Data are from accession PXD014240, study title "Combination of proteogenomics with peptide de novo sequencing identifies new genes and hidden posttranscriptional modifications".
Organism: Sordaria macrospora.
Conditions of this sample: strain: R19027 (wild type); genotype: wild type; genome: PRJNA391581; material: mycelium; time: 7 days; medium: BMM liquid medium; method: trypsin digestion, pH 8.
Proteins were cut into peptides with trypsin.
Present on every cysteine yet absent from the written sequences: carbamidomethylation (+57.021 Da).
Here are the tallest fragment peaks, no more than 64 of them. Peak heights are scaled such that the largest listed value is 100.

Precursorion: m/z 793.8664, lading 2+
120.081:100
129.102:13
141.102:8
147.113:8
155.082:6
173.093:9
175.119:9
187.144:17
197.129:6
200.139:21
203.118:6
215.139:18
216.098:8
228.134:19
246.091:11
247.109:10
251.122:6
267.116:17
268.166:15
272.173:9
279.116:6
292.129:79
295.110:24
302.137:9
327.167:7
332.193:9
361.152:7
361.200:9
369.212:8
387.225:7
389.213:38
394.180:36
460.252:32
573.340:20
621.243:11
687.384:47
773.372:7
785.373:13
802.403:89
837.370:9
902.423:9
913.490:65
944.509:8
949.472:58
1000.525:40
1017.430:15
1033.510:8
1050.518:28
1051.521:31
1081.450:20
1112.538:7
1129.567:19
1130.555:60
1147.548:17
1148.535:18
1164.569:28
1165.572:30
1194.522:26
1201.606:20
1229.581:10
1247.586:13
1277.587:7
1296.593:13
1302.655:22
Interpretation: SGFMNTFN(deam)NLAGGGAK
Conf.: fairly high
Also possible: SGFMNTFNN(deam)LAGGGAK - very low
PTMs: deamidation on N8; Formula: C68H103N19O23S; Monoisotopic mass: 1585.7195 Da; Organism: Sordaria macrospora; Precursor neutral mass: 1585.718 Da; Order taken from the database: S1-F3, G13-A15
Interpreted peaks, taking the likeliest candidate: Imm-F at 120.081, y1-H2O at 129.102, y1 at 147.113, y2-H2O at 200.139, internal-NT at 216.098, internal-NL at 228.134, internal-MN at 246.091, internal-FM-CO at 251.122, internal-FM at 279.116, b3 at 292.129, y4 at 332.193, y5 at 389.213, y6 at 460.252, y7 at 573.340, b6-NH3 at 621.243, y8 at 687.384, y9-NH3 at 785.373, y9 at 802.403, y10 at 949.472, y11-NH3 at 1033.510, y11 at 1050.518, y11+i at 1051.521, y12-NH3 at 1147.548, y12 at 1164.569, y12+i at 1165.572, y13-H2O at 1277.587